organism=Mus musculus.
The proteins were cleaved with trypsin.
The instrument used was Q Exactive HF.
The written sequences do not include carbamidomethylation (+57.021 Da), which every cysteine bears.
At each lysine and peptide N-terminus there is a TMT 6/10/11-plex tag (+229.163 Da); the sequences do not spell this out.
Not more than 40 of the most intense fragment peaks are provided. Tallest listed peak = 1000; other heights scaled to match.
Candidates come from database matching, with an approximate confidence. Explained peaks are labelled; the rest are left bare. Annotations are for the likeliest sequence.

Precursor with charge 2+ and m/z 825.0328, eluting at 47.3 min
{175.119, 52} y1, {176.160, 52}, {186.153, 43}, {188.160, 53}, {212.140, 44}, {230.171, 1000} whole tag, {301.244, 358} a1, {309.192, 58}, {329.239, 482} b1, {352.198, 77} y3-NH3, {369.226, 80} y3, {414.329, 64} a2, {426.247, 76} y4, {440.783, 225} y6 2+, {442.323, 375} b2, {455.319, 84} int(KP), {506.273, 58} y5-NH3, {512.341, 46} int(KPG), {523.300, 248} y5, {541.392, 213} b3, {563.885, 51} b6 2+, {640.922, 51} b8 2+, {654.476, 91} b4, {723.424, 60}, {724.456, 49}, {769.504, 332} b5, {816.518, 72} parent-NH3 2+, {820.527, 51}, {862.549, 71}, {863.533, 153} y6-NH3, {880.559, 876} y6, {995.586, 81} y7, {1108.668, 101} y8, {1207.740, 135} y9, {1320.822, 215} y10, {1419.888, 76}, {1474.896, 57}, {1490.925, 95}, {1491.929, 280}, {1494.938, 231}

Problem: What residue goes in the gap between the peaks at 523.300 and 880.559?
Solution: Difference 357.259, in line with lysine (K) with a TMT 6/10/11-plex tag (residue mass 357.258).

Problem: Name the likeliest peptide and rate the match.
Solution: {"VLVLDKPGPPR": 0.99}

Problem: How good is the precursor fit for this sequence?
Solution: Calculated m/z 825.0294 implies an error of +4.2 ppm.

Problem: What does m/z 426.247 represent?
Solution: The annotation at m/z 426.247 is y4, which stands for the last 4 residues (GPPR), charge 1+.

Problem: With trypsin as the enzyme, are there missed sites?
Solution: The peptide contains none.